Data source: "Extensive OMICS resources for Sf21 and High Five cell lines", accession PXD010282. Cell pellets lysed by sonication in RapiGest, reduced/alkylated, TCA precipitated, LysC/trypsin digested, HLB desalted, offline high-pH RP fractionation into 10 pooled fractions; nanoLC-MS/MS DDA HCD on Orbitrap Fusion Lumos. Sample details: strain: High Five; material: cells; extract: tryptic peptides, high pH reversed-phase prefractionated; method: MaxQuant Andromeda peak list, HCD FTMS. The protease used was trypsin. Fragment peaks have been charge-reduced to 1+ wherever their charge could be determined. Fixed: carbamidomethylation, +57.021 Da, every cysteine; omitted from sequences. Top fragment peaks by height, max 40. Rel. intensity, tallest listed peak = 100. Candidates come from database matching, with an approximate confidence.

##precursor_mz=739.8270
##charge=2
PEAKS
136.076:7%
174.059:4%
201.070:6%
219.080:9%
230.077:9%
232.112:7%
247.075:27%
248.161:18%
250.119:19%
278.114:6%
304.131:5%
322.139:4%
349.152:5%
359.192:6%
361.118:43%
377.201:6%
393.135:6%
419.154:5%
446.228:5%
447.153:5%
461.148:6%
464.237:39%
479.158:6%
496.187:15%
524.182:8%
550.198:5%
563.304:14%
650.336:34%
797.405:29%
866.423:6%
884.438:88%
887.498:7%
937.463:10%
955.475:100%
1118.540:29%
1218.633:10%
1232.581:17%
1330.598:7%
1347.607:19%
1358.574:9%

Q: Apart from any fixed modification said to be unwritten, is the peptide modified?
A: Negative.

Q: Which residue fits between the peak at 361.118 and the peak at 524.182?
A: The separation is 163.064, consistent with tyrosine (Y) at residue mass 163.063.

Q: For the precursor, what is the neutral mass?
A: That works out to 1477.639 Da: (m/z − 1.00728) × 2.

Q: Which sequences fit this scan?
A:
#1 MDNYASFSVSETK (99%)

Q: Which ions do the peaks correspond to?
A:
imm(Y): 136.076
a2: 219.080
int DN: 230.077
b2: 247.075
y2: 248.161
int NY-CO: 250.119
int NY: 278.114
int YAS-H2O: 304.131
int YAS: 322.139
int NYA: 349.152
y3-H2O: 359.192
b3: 361.118
y3: 377.201
y4-H2O: 446.228
y4: 464.237
a4: 496.187
b4: 524.182
y5: 563.304
y6: 650.336
y7: 797.405
y8-H2O: 866.423
y8: 884.438
y9-H2O: 937.463
y9: 955.475
y10: 1118.540
y11: 1232.581
y12: 1347.607

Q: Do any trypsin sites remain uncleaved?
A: Missed cleavages: none.

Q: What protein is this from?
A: NFX1-type zinc finger-containing protein 1-like (LOC113498514, A0A7E5W1E6, Trichoplusia ni), residues 765 to 777; it is shared, with other genes numbering 1.